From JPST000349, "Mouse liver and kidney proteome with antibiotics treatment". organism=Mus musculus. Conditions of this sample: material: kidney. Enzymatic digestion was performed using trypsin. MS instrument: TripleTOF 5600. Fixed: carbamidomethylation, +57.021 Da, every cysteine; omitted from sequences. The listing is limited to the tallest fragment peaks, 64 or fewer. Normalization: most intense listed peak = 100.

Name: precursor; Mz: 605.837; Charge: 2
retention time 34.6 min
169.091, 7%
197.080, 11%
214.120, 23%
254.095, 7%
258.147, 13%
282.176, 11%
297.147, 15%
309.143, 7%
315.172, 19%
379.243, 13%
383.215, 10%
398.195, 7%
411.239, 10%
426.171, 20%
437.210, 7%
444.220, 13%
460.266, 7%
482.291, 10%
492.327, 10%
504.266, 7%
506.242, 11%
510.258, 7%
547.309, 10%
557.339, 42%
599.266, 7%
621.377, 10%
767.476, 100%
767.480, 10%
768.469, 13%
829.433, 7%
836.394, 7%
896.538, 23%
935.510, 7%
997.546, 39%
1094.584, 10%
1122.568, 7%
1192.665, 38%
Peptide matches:
#1 VNTEPLPAIEK | 99%
Share of listed intensity explained: 50%; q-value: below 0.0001
Peak annotations: 214.120 (b2+), 258.147 (y2-H2O+), 315.172 (b3+), 444.220 (b4+), 492.327 (internal PLPAI), 547.309 (y10-H2O++), 557.339 (y5+), 767.476 (y7+), 935.510 (b9+), 997.546 (y9+), 1094.584 (y10-NH3+)